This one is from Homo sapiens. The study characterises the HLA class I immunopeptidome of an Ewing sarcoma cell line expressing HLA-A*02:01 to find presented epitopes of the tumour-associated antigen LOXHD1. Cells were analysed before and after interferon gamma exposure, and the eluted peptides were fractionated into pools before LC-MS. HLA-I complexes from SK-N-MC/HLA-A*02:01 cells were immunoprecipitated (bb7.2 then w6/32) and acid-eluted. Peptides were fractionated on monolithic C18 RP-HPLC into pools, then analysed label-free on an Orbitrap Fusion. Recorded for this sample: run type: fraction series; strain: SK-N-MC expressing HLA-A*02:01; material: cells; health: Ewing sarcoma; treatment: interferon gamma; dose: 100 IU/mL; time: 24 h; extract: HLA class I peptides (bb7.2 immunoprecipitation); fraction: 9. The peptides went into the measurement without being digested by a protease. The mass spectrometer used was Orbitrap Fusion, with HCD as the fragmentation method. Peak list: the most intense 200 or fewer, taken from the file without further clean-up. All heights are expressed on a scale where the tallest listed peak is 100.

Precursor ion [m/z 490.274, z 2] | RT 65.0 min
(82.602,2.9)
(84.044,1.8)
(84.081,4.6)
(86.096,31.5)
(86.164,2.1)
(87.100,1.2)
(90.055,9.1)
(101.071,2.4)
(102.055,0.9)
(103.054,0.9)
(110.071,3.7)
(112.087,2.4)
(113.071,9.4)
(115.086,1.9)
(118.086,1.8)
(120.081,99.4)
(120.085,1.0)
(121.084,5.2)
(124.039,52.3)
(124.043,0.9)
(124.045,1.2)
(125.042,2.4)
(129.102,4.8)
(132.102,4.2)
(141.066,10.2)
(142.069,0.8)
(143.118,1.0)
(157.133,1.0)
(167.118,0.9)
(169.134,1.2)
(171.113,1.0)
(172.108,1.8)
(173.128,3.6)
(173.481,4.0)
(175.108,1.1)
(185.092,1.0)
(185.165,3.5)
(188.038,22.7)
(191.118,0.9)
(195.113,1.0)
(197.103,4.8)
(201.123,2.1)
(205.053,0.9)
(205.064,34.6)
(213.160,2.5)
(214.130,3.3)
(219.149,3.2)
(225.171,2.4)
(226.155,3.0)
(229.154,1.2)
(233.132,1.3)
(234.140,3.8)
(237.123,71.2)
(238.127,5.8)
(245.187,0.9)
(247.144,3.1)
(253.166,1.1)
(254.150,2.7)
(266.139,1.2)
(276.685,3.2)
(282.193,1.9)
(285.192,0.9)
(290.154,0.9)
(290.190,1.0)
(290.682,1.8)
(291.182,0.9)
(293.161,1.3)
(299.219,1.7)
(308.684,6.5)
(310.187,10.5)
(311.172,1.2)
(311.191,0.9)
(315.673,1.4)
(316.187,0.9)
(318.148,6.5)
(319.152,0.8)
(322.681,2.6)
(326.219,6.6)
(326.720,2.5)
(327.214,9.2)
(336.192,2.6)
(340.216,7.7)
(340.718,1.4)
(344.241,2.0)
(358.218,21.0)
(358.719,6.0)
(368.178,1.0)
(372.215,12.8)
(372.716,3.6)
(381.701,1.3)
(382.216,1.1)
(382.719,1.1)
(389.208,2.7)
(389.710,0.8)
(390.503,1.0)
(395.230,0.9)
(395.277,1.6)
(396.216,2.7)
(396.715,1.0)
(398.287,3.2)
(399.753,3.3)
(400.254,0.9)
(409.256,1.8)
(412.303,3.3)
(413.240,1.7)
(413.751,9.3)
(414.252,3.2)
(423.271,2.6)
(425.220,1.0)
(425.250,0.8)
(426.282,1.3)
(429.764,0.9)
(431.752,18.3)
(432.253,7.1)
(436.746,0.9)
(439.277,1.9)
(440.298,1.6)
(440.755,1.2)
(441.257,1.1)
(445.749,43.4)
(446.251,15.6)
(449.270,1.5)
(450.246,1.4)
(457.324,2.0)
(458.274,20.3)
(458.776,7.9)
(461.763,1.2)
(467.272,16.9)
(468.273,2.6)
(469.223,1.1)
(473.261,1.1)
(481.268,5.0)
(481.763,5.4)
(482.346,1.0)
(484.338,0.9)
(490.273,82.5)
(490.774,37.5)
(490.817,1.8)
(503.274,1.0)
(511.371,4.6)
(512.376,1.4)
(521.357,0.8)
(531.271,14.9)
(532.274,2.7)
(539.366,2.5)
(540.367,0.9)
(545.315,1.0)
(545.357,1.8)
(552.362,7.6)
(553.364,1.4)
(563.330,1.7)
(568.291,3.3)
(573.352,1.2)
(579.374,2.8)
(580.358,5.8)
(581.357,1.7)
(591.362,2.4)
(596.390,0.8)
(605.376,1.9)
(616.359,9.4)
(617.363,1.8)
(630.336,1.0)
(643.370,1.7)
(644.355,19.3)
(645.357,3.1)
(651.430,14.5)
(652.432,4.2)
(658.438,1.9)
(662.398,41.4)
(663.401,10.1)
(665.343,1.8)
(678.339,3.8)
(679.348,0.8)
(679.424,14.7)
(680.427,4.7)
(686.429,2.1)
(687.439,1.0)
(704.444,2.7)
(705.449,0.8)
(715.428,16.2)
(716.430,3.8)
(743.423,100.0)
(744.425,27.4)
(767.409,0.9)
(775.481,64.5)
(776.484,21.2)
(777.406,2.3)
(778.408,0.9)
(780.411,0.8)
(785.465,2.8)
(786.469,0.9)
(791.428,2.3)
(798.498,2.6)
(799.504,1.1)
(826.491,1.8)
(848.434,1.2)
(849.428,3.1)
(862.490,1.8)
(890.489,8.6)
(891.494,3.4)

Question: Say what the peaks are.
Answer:
- 86.096: L/I immonium
- 87.100: L/I immonium isotope
- 90.055: y1+
- 112.087: R-NH3 immonium
- 120.081: F immonium
- 121.084: F immonium isotope
- 141.066: b2-CH4SO+
- 142.069: b2-CH4SO+ isotope
- 143.118: int. LG-CO
- 171.113: int. LG
- 185.165: int. IV-CO
- 205.064: b2+
- 213.160: int. IV
- 214.130: int. GR
- 219.149: int. VF-CO
- 237.123: y2+
- 238.127: y2+ isotope
- 247.144: int. VF
- 254.150: b3-CH4SO+
- 266.139: b5++
- 290.154: a3+
- 311.172: b4-CH4SO+
- 318.148: b3+
- 319.152: b3+ isotope
- 322.681: b6++
- 327.214: int. LGR
- 336.192: y3+
- 372.215: b7++
- 372.716: b7++ isotope
- 426.282: int. GRIV
- 429.764: y8-CH4SO++
- 436.746: b8-H2O++
- 440.298: int. LGRI
- 445.749: b8++
- 446.251: b8++ isotope
- 458.274: precursor-CH4SO++
- 458.776: precursor-CH4SO++ isotope
- 461.763: y8++
- 467.272: b5-CH4SO+
- 468.273: b5-CH4SO+ isotope
- 481.268: precursor-H2O++
- 481.763: precursor-NH3++
- 490.273: precursor++
- 490.774: precursor++ isotope
- 503.274: a5+
- 531.271: b5+
- 532.274: b5+ isotope
- 580.358: b6-CH4SO+
- 581.357: b6-CH4SO+ isotope
- 605.376: y5+
- 616.359: a6+
- 617.363: a6+ isotope
- 644.355: b6+
- 645.357: b6+ isotope
- 662.398: y6+
- 663.401: y6+ isotope
- 679.424: b7-CH4SO+
- 680.427: b7-CH4SO+ isotope
- 715.428: a7+
- 716.430: a7+ isotope
- 743.423: b7+
- 744.425: b7+ isotope
- 775.481: y7+
- 776.484: y7+ isotope
- 826.491: b8-CH4SO+
- 890.489: b8+
- 891.494: b8+ isotope

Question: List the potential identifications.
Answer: GM(+15.99)LGRIVFA
How sure: 0.99
Not ruled out: none close

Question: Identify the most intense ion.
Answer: m/z 743.423 is due to b7+, that is, the first 7 residues (GMLGRIV), charge 1+.

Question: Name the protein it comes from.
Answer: RUS family member 1 (RUSF1, Q96GQ5), residues 142 to 150.

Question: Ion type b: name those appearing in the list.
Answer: b2, b3, b5, b6, b7 and b8.

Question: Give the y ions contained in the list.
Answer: y1, y2, y3, y5, y6, y7 and y8.